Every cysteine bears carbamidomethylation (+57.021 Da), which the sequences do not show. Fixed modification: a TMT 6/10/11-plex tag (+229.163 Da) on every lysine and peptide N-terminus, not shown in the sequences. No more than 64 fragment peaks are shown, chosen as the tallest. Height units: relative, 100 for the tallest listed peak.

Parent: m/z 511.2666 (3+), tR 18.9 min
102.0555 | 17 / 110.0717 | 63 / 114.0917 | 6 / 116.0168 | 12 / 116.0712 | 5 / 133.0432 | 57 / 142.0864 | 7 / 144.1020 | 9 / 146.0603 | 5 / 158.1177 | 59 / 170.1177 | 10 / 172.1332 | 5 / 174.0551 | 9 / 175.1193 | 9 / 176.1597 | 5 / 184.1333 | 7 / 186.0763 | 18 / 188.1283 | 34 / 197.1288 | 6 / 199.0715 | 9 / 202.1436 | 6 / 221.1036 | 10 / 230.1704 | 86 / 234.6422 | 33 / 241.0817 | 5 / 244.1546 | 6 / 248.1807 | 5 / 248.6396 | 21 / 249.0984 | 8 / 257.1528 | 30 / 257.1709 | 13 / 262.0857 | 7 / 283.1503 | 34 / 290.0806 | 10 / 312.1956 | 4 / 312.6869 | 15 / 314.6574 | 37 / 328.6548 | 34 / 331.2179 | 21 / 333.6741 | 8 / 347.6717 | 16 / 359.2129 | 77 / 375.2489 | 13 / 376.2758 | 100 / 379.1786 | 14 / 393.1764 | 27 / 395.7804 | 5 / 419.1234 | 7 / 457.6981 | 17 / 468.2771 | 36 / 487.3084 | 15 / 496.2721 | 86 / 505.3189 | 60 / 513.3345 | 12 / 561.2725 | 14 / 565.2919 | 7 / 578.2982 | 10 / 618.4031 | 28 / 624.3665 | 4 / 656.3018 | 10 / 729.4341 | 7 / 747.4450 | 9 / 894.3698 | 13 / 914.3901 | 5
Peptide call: EHCEQ(+0.98)LEK, 0.99
Modified residues: deamidation on Q5
Formula: C59[13C]8H108N14[15N]2O22S
Calculated monoisotopic mass: 1530.7754 Da
Precursor mass error: +1.7 ppm
Explained intensity: 60%
Bonds covered: 7 of 7
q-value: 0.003
From protein: Cytochrome b-c1 complex subunit 6, mitochondrial (Uqcrh, P99028)
Location: 33-40
Protein's organism: Mus musculus
Fragment assignments:
imm(E) 102.0555
imm(H) 110.0717
imm(C(cam)) 133.0432
whole tag 230.1704
y2-H2O++ 244.1546
b2++ 248.6396
int CE-CO 262.0857
int CE 290.0806
b3++ 328.6548
a1 331.2179
b1 359.2129
y1 376.2758
b4++ 393.1764
int CEQ(+0.98) 419.1234
b5++ 457.6981
a2 468.2771
y2-H2O 487.3084
b2 496.2721
y2 505.3189
y3 618.4031
b3 656.3018
y4-H2O 729.4341
y4 747.4450
b5 914.3901

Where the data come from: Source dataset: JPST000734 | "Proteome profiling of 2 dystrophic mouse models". This one is from Mus musculus. Muscle cryosections lysed in SDS, filter-aided digestion with trypsin, TMT10plex labelling, IPG-IEF pH 3.7-4.9 peptide fractionation; nanoLC C18 with DMSO/formic acid gradient, Q Exactive data-dependent top-5 HCD. Conditions of this sample: strain: C57BL/6 background; material: tibialis anterior muscle; health: mixed: healthy and Duchenne muscular dystrophy models; time: 80 weeks of age; multiplexed genotypes: wild type, mdx, mdx52 (3 mice each); fraction: IEF fraction 47. Digest: trypsin. Mass spectrometer: Q Exactive. Fragmentation method: HCD.